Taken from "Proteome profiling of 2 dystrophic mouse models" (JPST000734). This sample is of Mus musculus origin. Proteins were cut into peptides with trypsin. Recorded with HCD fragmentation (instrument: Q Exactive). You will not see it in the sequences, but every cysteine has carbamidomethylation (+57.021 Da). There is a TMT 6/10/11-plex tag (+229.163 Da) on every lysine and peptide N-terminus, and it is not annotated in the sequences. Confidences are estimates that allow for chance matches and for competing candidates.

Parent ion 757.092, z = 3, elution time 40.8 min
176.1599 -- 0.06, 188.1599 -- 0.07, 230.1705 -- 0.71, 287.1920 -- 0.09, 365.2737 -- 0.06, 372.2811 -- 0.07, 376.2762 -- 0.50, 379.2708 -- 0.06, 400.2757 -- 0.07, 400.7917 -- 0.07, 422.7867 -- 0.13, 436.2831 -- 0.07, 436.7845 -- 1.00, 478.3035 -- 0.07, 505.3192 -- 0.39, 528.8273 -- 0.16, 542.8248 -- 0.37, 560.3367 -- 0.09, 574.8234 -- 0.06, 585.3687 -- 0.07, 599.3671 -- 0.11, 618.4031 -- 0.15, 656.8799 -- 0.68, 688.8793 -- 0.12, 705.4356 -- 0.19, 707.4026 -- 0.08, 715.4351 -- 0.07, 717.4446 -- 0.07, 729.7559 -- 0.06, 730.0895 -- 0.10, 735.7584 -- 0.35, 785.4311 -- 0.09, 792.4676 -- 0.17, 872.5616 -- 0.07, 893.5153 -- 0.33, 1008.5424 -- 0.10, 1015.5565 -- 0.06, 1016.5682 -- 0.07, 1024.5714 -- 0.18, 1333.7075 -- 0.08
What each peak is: 376.2762 -> y(1); 505.3192 -> y(2); 618.4031 -> y(3); 705.4356 -> y(4); 792.4676 -> y(5); 893.5153 -> y(6); 1008.5424 -> y(7); 287.1920 -> b(1); 400.2757 -> b(2); 379.2708 -> b(3)^2; 872.5616 -> b(4); 436.7845 -> b(4)^2; 574.8234 -> b(6)^2; 688.8793 -> b(8)^2; 1333.7075 -> y(10)-CH4SO; 372.2811 -> a(2); 735.7584 -> p-CH4SO^3; 230.1705 -> intact tag
Proposed peptide: GLKDM(ox)ELDTSSIEK (confidence 99%)
PTMs: oxidation on M5 | Calculated monoisotopic mass: 2268.2491 Da | Share of listed intensity explained: 62% | Bond coverage: 12 of 13 | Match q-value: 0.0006 | Organism: Mus musculus